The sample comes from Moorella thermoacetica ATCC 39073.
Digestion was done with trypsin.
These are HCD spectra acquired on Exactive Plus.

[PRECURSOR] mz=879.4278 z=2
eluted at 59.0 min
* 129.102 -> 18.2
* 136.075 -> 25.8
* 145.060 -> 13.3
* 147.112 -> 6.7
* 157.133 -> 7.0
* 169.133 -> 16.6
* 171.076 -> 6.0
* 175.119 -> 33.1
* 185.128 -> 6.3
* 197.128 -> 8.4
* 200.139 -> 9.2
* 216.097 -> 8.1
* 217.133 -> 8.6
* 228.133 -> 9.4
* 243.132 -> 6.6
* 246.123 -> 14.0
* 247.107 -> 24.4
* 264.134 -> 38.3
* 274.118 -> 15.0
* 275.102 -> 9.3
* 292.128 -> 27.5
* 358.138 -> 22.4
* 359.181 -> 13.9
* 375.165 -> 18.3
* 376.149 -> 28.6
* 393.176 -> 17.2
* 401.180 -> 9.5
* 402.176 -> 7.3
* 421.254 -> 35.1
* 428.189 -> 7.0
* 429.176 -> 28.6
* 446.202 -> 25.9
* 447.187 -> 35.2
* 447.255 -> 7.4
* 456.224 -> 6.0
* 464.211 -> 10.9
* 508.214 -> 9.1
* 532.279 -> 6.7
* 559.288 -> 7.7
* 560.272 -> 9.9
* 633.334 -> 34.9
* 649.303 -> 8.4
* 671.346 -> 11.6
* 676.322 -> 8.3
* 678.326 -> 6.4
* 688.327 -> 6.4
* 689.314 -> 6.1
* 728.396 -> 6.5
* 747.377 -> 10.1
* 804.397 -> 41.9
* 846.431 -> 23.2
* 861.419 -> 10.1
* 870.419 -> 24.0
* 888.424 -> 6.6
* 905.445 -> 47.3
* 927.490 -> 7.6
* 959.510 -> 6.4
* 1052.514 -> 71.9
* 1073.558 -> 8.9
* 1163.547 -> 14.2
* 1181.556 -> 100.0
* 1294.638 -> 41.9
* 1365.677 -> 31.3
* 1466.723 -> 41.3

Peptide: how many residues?
It contains 15 residues.

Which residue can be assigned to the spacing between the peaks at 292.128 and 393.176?
Spacing 101.048 -> threonine (T), residue mass 101.048.

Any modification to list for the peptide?
No, none.

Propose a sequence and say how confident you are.
QYTAIEFTGNPDFVR [confident, 99%]

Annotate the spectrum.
{"175.119": "y1", "421.254": "y3", "633.334": "y5", "747.377": "y6", "804.397": "y7", "905.445": "y8", "1052.514": "y9", "1181.556": "y10", "1294.638": "y11", "1365.677": "y12", "1466.723": "y13", "292.128": "b2", "393.176": "b3", "464.211": "b4", "888.424": "y8-NH3", "1163.547": "y10-H2O", "274.118": "b2-H2O", "275.102": "b2-NH3", "375.165": "b3-H2O", "376.149": "b3-NH3", "446.202": "b4-H2O", "447.187": "b4-NH3", "559.288": "b5-H2O", "560.272": "b5-NH3", "688.327": "b6-H2O", "689.314": "b6-NH3", "264.134": "a2", "870.419": "p-H2O²⁺", "157.133": "AI-CO internal", "185.128": "AI internal", "243.132": "IE internal", "136.075": "Imm-Y"}